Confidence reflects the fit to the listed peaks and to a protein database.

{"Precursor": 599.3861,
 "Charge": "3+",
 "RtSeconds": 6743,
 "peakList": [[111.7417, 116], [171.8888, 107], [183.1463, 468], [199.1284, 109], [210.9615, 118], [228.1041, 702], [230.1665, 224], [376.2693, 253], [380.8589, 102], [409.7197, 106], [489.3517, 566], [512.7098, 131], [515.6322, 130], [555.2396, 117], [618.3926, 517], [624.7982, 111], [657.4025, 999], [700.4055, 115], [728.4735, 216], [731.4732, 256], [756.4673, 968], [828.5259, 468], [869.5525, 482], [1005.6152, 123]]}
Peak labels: 376.2693 = y1; 489.3517 = y2; 618.3926 = y3; 731.4732 = y4; 828.5259 = y5; 657.4025 = b5; 756.4673 = b6; 869.5525 = b7; 728.4735 = a6; 230.1665 = intact tag
Top hit: (tmt)-ISIGGVLVPLELK(tmt), firm, 99%
PTMs: a TMT 6/10/11-plex tag on the N-terminus and a TMT 6/10/11-plex tag on K13
Monoisotopic mass: 1795.1589 Da
Bond coverage: 8 of 12
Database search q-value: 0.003
Taxon: Mus musculus
Neutral mass: 1795.136 Da
Cleavage: one end was not made by the enzyme

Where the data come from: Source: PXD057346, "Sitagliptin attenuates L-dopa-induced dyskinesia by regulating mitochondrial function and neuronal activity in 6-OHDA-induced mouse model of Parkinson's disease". Organism(s): Mus musculus. Sample conditions: run type: fraction series; material: striatum; mixed conditions: vehicle + L-dopa and sitagliptin + L-dopa; fraction: fraction 03. Proteins were subjected to digestion with trypsin. Mass spectrometer: Orbitrap Exploris 240. Fragmentation method: HCD.